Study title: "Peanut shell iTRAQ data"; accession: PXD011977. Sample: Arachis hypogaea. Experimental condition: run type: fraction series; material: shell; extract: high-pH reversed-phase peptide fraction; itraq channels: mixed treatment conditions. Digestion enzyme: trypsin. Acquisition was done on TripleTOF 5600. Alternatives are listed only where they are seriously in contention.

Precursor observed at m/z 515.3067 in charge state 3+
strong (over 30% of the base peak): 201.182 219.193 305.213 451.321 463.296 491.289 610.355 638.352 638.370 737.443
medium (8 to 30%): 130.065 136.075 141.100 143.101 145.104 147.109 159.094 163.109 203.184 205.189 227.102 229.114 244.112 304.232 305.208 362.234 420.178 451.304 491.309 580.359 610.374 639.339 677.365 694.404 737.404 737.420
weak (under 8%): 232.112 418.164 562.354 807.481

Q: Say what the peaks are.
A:
491.289 b1
638.352 b2
451.321 y1
463.296 a1
305.213 tag ion
610.374 a2
694.404 y3
580.359 y2
737.420 b3
677.365 y3-NH3
159.094 immonium W
562.354 y2-H2O
807.481 y4

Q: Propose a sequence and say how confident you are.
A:
#1 (+304.21)-WFVLNEK(+304.21) 99%